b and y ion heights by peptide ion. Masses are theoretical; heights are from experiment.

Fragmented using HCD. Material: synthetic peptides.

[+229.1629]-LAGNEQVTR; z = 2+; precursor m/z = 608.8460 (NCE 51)
moz: 175.119, ab: 1000, annotation: y1;
moz: 585.356, ab: 940, annotation: b4;
moz: 343.254, ab: 620, annotation: b1;
moz: 414.291, ab: 550, annotation: b2;
moz: 471.313, ab: 480, annotation: b3;
moz: 714.398, ab: 400, annotation: b5;
moz: 503.294, ab: 170, annotation: y4;
moz: 276.167, ab: 160, annotation: y2;
moz: 874.438, ab: 100, annotation: y8;
moz: 375.235, ab: 90, annotation: y3;
moz: 842.457, ab: 80, annotation: b6;
moz: 632.336, ab: 40, annotation: y5;
moz: 803.401, ab: 40, annotation: y7

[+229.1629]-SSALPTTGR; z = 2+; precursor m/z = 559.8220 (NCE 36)
moz: 588.355, ab: 1000, annotation: b4;
moz: 475.271, ab: 520, annotation: b3;
moz: 531.289, ab: 270, annotation: y5;
moz: 175.119, ab: 240, annotation: y1;
moz: 802.442, ab: 170, annotation: y8;
moz: 317.202, ab: 110, annotation: b1;
moz: 404.234, ab: 110, annotation: b2;
moz: 786.456, ab: 110, annotation: b6;
moz: 644.373, ab: 80, annotation: y6;
moz: 715.410, ab: 80, annotation: y7;
moz: 232.140, ab: 40, annotation: y2;
moz: 333.188, ab: 40, annotation: y3;
moz: 887.504, ab: 30, annotation: b7;
moz: 434.236, ab: 20, annotation: y4;
moz: 685.408, ab: 20, annotation: b5

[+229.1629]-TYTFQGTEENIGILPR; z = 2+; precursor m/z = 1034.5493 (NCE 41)
moz: 331.218, ab: 1000, annotation: b1;
moz: 595.329, ab: 700, annotation: b3;
moz: 272.172, ab: 590, annotation: y2;
moz: 494.281, ab: 560, annotation: b2;
moz: 742.397, ab: 450, annotation: b4;
moz: 870.456, ab: 450, annotation: b5;
moz: 782.488, ab: 420, annotation: y7;
moz: 1198.643, ab: 410, annotation: y11;
moz: 911.531, ab: 330, annotation: y8;
moz: 1473.770, ab: 310, annotation: y13;
moz: 1574.817, ab: 250, annotation: y14;
moz: 175.119, ab: 230, annotation: y1;
moz: 927.477, ab: 220, annotation: b6;
moz: 1326.701, ab: 210, annotation: y12;
moz: 385.256, ab: 190, annotation: y3;
moz: 1400.653, ab: 190, annotation: b10;
moz: 668.445, ab: 180, annotation: y6;
moz: 1737.881, ab: 170, annotation: y15;
moz: 1157.568, ab: 160, annotation: b8;
moz: 1570.759, ab: 150, annotation: b12;
moz: 1286.610, ab: 90, annotation: b9;
moz: 555.361, ab: 80, annotation: y5;
moz: 1028.525, ab: 80, annotation: b7;
moz: 498.340, ab: 70, annotation: y4;
moz: 1040.573, ab: 70, annotation: y9